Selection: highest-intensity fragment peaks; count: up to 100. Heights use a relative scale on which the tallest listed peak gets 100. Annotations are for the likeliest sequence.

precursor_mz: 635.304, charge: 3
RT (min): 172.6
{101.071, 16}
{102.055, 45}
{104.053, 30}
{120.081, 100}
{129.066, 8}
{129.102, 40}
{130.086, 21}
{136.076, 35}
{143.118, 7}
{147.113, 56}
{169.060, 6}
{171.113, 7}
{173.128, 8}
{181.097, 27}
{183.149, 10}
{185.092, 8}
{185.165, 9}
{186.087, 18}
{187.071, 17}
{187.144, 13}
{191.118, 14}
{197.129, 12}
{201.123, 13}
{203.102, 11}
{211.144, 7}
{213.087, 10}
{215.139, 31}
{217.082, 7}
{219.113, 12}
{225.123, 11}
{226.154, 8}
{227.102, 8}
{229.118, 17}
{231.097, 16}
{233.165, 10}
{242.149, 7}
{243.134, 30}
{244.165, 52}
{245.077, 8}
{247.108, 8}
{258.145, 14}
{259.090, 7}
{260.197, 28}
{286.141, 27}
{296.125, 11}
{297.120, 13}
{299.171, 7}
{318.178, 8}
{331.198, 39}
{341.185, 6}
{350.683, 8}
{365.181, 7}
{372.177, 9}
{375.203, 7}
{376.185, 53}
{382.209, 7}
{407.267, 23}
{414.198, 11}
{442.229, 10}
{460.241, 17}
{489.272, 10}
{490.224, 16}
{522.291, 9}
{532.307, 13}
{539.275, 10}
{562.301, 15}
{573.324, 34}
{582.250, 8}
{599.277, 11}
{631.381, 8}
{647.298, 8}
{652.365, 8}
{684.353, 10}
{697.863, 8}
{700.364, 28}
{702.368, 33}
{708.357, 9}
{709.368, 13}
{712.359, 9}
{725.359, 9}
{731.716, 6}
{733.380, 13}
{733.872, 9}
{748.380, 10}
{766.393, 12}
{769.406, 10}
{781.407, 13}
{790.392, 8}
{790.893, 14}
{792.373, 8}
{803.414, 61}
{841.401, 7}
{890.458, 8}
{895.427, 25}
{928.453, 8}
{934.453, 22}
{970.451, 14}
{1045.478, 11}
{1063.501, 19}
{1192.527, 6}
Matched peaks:
147.113,y1 +K
244.165,y2 +P
331.198,y3 +S
460.241,y4 +E
573.324,y5 +L
702.368,y6 +E
803.414,y7 +T
934.453,y8 +M
1063.501,y9 +E
1192.527,y10 +E
286.141,b3 +DGL
414.198,b4 +Q
599.277,b6 +GQ
712.359,b7 +L
841.401,b8 +E
970.451,b9 +E
129.102,y1-18
130.086,y1-17
226.154,y2-18
442.229,y4-18
684.353,y6-18
1045.478,y9-18
582.250,b6-17
258.145,a3
299.171,internal-GLQ
372.177,internal-LEE
101.071,immonium Q
102.055,immonium E
104.053,immonium M
Proposed peptide: DGLQGQLEEMTELESPK 99%
Mods: none; Monoisotopic mass: 1902.8881 Da; From protein: Keratinocyte-associated protein 3 (KRTCAP3, Q53RY4); Location: 200-216; Order taken from the database: D1-L3, G5-Q6

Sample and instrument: Sampled organism(s): Homo sapiens. Sample conditions: material: colorectal tissue, microdissected cells (FFPE); clinical group: adenoma. Proteins were subjected to digestion with trypsin. The fragments were produced by HCD.